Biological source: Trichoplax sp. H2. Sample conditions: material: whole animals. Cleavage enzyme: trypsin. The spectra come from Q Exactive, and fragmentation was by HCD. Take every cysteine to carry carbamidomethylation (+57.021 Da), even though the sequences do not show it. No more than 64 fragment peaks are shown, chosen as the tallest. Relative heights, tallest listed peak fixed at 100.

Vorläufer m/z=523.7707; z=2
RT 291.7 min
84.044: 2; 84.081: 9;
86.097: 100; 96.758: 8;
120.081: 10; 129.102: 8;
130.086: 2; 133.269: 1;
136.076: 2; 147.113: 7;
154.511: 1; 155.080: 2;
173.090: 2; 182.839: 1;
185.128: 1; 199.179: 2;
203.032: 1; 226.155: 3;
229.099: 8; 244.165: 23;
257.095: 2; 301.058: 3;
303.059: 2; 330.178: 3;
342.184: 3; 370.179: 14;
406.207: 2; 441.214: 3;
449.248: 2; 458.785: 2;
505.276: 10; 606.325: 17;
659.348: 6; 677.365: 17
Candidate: KVYNTMYK
Probability correct: 90%
PTMs: none
Elemental formula: C48H75N11O13S
Theoretical neutral mass: 1045.5267 Da
Intensity explained: 21%
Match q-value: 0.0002
Order not shown by the fragments: K1-N4, M6-Y7
Identified fragments: 84.081 = imm K-NH3, 129.102 = y1-H2O, 130.086 = y1-NH3, 136.076 = imm Y, 147.113 = y1, 441.214 = y3, 505.276 = b4, 606.325 = b5